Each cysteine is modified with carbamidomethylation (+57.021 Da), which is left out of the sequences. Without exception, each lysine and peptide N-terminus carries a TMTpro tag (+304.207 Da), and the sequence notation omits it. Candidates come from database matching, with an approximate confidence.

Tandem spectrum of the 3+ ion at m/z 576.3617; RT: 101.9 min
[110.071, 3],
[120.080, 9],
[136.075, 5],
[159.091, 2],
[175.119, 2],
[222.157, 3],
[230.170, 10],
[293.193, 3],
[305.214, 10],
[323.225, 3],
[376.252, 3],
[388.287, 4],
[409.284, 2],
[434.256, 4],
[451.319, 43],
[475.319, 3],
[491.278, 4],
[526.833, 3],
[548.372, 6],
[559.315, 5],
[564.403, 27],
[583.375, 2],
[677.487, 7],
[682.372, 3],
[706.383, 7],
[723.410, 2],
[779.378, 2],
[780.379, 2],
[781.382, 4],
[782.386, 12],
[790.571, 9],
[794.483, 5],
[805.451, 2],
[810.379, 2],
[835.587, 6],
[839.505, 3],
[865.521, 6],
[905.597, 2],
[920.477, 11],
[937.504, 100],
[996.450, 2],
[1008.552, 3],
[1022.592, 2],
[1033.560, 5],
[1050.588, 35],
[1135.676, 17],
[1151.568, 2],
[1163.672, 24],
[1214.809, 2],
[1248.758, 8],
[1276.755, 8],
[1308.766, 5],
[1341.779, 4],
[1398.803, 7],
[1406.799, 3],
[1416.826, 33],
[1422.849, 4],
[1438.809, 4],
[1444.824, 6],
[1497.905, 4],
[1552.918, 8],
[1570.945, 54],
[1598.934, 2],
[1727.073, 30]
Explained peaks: y1 +K 451.319 | y2 +I 564.403 | y3 +I 677.487 | y4 +L 790.571 | y5 +D 905.597 | b3 +RDF 723.410 | b5 +VD 937.504 | b6 +L 1050.588 | b7 +I 1163.672 | b8 +I 1276.755 | y8-H2O 1248.758 | b2-NH3 559.315 | b3-NH3 706.383 | b4-NH3 805.451 | b5-NH3 920.477 | b6-NH3 1033.560 | a6 1022.592 | a7 1135.676 | parent 1727.073 | immonium F 120.080 | cleaved tag 305.214
Putative IDs:
  RDFVDLIIK - 99%
Molecular formula: C68[13C]14H137N15[15N]4O20; Precursor mass error: -0.3 ppm; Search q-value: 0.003; Order not fixed by the main ion series: R1-F3

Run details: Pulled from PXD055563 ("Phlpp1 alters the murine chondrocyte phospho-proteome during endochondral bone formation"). Sample source (organism): Mus musculus. Experimental condition: material: chondrocytes; extract: total protein (unenriched); fraction: 03. Digestion of the proteins employed trypsin. Analysis was carried out on Orbitrap Fusion Lumos.